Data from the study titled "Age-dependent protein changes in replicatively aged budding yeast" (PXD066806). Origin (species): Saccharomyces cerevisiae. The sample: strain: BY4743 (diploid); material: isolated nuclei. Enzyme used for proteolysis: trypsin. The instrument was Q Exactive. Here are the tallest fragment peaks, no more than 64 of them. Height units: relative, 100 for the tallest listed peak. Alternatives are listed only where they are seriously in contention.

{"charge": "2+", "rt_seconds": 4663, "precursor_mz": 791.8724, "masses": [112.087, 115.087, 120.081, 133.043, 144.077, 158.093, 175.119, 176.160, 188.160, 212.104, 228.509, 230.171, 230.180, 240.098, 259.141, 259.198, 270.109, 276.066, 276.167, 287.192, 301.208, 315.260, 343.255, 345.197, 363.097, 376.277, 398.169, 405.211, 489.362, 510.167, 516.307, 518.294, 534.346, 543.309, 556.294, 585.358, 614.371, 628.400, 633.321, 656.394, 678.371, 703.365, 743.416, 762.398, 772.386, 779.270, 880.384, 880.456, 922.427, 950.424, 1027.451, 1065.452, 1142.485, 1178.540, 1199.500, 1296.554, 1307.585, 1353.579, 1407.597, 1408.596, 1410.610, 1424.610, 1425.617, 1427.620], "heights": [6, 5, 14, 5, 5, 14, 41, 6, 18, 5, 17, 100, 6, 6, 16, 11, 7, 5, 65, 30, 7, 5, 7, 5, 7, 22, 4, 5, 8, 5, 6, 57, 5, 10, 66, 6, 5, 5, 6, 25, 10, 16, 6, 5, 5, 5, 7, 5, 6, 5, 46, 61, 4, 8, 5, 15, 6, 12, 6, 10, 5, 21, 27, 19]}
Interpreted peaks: 112.09 R-NH3 immonium | 120.08 F immonium | 133.04 C(cam) immonium | 158.09 y1-NH3 | 175.12 y1 | 230.17 cleaved tag | 259.14 y2-NH3 | 259.20 a1 | 270.11 internal-PGD | 276.07 internal-C[Carbamidomethyl]D | 276.17 y2 | 287.19 b1 | 363.10 internal-SC[Carbamidomethyl]D | 405.21 y3 | 510.17 internal-DFSC[Carbamidomethyl] | 518.29 y4 | 556.29 b4 | 633.32 y5 | 703.37 b5 | 772.39 b6-H2O | 880.38 y7 | 922.43 a7 | 950.42 b7 | 1027.45 y8 | 1065.45 b8 | 1142.49 y9 | 1178.54 b9 | 1199.50 y10 | 1296.55 y11 | 1307.59 b10
Sequences that fit:
1. [TMT6plex]-GPGDFSC[Carbamidomethyl]DLETR, 99%
Matched intensity: 67%
Backbone bonds with an ion: 10 of 11
Protein: Probable ATP-dependent permease (ADP1, P25371)
Location: 259-270
Stretches of unproven order: S6-C7